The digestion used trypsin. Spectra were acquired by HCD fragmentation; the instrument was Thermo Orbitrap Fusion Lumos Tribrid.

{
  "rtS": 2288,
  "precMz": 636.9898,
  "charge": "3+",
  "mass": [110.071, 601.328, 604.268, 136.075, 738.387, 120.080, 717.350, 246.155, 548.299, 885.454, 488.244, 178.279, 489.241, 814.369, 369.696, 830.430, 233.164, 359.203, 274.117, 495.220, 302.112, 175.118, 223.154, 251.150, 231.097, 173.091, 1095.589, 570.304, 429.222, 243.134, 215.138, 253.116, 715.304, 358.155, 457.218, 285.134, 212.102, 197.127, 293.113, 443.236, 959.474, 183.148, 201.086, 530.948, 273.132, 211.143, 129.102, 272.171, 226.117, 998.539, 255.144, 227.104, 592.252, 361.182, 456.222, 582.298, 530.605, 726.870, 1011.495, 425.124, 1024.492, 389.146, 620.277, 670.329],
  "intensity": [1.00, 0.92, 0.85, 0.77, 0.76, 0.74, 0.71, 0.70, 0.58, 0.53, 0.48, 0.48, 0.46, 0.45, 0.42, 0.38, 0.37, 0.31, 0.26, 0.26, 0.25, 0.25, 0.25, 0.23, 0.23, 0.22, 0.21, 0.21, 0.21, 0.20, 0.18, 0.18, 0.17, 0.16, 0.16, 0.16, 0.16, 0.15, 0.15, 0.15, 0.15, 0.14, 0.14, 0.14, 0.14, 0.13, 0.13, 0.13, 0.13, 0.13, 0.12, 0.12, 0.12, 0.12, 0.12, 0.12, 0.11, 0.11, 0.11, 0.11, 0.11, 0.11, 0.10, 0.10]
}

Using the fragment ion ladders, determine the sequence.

Taking the precursor at m/z 636.9898 with its charge of 3+, we get a neutral mass of 1907.948 Da.

The y series goes from the C-terminus, and its starting value is water plus a proton (19.018):
y1 175.118: +156.100 = R
y2 272.171: +97.053 = P
y3 359.203: +87.032 = S
y4 488.244: +129.041 = E
y5 601.328: +113.084 = L/I
y6 738.387: +137.059 = H
y7 885.454: +147.067 = F
y8 998.539: +113.085 = L/I
y9 1095.589: +97.050 = P
The gap from the last y ion to the whole peptide (MH+) is 813.37, which corresponds to a stretch that the mass alone does not identify

b ladder, starting at 1.007 for a proton, read from the N-terminus:
b(n) 457.218: +456.211 = a stretch that the mass alone does not identify
b(n) 570.304: +113.086 = L/I
b(n) 814.369: +244.065 = a gap, perhaps D + E

Reading, N- to C-terminus: <456.211>L<244.065>PLFHLESPR (unresolved stretches are given as masses). Each L may be isoleucine.

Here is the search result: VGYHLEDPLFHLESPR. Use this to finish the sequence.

456.211: VGYH, 456.212 by calculation
244.065: ED, 244.070 by calculation
Peptide mass: 1907.953 Da (calculated).

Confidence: secure, 99%
Interpreted peaks: 110.071 is imm H; 120.080 is imm F; 129.102 is a(2)+; 136.075 is imm Y; 175.118 is y(1)+; 183.148 is PL-CO internal; 211.143 is PL internal; 215.138 is LE-CO internal; 223.154 is HL-CO internal; 243.134 is LE internal; 251.150 is HL internal; 255.144 is y(2)-NH3+; 272.171 is y(2)+; 285.134 is FH internal; 359.203 is y(3)+; 361.182 is y(6)-NH3++; 369.696 is y(6)++; 429.222 is a(4)+; 443.236 is y(7)++; 457.218 is b(4)+; 488.244 is y(4)+; 495.220 is HLED internal; 530.605 is y(13)+++; 548.299 is y(9)++; 570.304 is b(5)+; 601.328 is y(5)+; 670.329 is y(11)++; 726.870 is y(12)++; 738.387 is y(6)+; 814.369 is b(7)+; 885.454 is y(7)+; 998.539 is y(8)+; 1095.589 is y(9)+